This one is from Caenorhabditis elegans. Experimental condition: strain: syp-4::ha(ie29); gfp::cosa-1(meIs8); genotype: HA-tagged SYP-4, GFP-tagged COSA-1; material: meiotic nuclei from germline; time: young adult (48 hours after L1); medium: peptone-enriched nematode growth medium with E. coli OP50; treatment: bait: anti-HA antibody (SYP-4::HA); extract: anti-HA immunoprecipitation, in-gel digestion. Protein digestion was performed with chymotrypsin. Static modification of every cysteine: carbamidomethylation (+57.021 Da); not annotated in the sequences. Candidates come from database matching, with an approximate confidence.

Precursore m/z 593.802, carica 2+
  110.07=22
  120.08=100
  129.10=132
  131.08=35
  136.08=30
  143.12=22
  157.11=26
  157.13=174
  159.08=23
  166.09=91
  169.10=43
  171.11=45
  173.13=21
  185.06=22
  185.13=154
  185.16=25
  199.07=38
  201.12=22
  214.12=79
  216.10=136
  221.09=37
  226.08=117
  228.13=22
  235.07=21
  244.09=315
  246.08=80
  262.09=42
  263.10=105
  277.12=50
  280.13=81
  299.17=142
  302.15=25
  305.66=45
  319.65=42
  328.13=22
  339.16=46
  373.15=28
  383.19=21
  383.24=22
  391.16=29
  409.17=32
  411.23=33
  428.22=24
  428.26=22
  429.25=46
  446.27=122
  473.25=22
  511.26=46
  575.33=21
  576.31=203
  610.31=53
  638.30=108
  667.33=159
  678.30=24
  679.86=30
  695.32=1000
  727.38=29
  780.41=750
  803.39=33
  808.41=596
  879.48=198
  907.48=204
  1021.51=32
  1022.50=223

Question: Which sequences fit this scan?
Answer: SAGREHGIVNF
Certainty: secure

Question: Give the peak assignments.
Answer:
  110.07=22 Imm-H
  120.08=100 Imm-F
  129.10=132 n/a
  131.08=35 a2+
  136.08=30 n/a
  143.12=22 internal GI-CO
  157.11=26 n/a
  157.13=174 n/a
  159.08=23 b2+
  166.09=91 y1+
  169.10=43 n/a
  171.11=45 internal GI
  173.13=21 n/a
  185.06=22 n/a
  185.13=154 n/a
  185.16=25 n/a
  199.07=38 n/a
  201.12=22 n/a
  214.12=79 internal VN
  216.10=136 b3+
  221.09=37 n/a
  226.08=117 n/a
  228.13=22 n/a
  235.07=21 n/a
  244.09=315 n/a
  246.08=80 n/a
  262.09=42 n/a
  263.10=105 y2-NH3+
  277.12=50 n/a
  280.13=81 y2+
  299.17=142 n/a
  302.15=25 n/a
  305.66=45 n/a
  319.65=42 b6++
  328.13=22 n/a
  339.16=46 b7-H2O++
  373.15=28 n/a
  383.19=21 n/a
  383.24=22 n/a
  391.16=29 n/a
  409.17=32 n/a
  411.23=33 n/a
  428.22=24 n/a
  428.26=22 n/a
  429.25=46 n/a
  446.27=122 n/a
  473.25=22 n/a
  511.26=46 b10++
  575.33=21 n/a
  576.31=203 n/a
  610.31=53 a6+
  638.30=108 b6+
  667.33=159 a7+
  678.30=24 b7-NH3+
  679.86=30 n/a
  695.32=1000 b7+
  727.38=29 n/a
  780.41=750 a8+
  803.39=33 n/a
  808.41=596 b8+
  879.48=198 a9+
  907.48=204 b9+
  1021.51=32 b10+
  1022.50=223 n/a